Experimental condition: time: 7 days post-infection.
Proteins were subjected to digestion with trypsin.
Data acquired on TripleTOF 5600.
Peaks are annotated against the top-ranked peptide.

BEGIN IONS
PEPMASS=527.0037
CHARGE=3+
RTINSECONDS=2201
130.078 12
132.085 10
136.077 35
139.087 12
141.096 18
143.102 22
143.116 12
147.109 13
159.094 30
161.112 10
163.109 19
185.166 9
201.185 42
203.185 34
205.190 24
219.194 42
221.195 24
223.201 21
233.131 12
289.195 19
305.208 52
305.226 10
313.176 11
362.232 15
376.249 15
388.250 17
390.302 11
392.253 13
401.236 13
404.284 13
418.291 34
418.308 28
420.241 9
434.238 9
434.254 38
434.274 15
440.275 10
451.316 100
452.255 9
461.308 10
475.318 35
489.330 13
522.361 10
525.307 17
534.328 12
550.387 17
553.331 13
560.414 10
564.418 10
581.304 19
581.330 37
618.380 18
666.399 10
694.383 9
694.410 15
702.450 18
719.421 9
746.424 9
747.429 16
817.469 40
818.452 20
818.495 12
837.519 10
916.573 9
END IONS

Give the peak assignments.
y_1 +K[iTRAQ8plex] 451.316, y_2 +V 550.387, b_1 +[iTRAQ8plex]-L 418.291, b_2 +G 475.318, b_4 +LN 702.450, b_5 +D 817.469, a_1 390.302, a_3 560.414

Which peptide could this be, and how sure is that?
[iTRAQ8plex]-LGLNDVLVK[iTRAQ8plex] - very high

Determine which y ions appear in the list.
y1 and y2.

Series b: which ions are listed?
b1, b2, b4 and b5.